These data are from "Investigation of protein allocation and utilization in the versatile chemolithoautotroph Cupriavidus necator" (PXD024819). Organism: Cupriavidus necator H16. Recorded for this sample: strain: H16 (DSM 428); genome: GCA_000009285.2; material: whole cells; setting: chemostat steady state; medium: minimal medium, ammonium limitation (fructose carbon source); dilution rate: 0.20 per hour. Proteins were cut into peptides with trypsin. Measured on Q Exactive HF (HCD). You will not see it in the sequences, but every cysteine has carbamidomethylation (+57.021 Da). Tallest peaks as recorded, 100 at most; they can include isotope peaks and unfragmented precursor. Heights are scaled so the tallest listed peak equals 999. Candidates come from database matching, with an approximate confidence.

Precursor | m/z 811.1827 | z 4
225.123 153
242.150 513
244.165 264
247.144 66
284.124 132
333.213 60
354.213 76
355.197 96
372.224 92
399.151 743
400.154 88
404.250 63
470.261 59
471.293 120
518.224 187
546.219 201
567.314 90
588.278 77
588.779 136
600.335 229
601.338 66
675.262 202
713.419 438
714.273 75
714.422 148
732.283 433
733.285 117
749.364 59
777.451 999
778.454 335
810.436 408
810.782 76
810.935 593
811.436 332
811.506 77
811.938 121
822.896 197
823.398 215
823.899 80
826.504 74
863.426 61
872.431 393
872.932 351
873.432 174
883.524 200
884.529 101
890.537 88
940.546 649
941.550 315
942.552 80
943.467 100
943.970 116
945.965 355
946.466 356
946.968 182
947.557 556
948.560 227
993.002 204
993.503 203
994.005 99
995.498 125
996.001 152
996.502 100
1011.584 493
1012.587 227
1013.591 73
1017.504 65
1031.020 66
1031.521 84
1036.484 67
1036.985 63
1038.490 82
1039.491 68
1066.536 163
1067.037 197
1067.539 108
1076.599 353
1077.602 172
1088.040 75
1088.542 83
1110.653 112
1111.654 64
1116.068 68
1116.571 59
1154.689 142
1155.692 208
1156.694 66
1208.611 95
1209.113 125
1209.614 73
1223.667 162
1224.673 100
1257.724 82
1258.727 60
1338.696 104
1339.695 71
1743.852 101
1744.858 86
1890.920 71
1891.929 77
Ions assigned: [(244.17, "y2 +PK"), (372.22, "y3 +Q"), (471.29, "y4 +V"), (600.34, "y5 +E"), (713.42, "y6 +L"), (826.50, "y7 +I"), (883.52, "y8 +G"), (940.55, "y9 +G"), (1011.58, "y10 +A"), (1110.65, "y11 +V"), (1257.72, "y12 +F"), (1338.70, "y24^2+"), (242.15, "b2 +IQ"), (943.47, "b17^2+"), (993.00, "b18^2+ +V"), (1066.54, "b19^2+ +F"), (1116.07, "b20^2+ +V"), (1208.61, "b23^2+ +AGG"), (354.21, "y3-H2O"), (355.20, "y3-NH3"), (225.12, "b2-NH3"), (470.26, "internal-LEVQ"), (601.34, "y5 13C"), (714.42, "y6 13C"), (884.53, "y8 13C"), (941.55, "y9 13C"), (942.55, "y9 13C2"), (943.97, "b17^2+ 13C"), (993.50, "b18^2+ 13C"), (994.01, "b18^2+ 13C2"), (1012.59, "y10 13C"), (1013.59, "y10 13C2"), (1067.04, "b19^2+ 13C"), (1067.54, "b19^2+ 13C2"), (1111.65, "y11 13C"), (1116.57, "b20^2+ 13C"), (1209.11, "b23^2+ 13C"), (1209.61, "b23^2+ 13C2"), (1258.73, "y12 13C")]
First choice: IQPGAVRIEKEDGSEEFVFVAGGILEVQPK [very high, 99%]
Formula: C146H233N37O46 | Calculated mass: 3240.7030 Da | Mass error: -0.4 ppm | Explained intensity: 36% | Backbone bonds with an ion: 14 of 29 | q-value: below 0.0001 | From protein: ATP synthase epsilon chain (atpC, Q0K5M8) | Species: Cupriavidus necator | Measured neutral mass: 3240.702 Da | Order not shown by the fragments: I1-Q2, P3-V6, R7-F17, P29-K30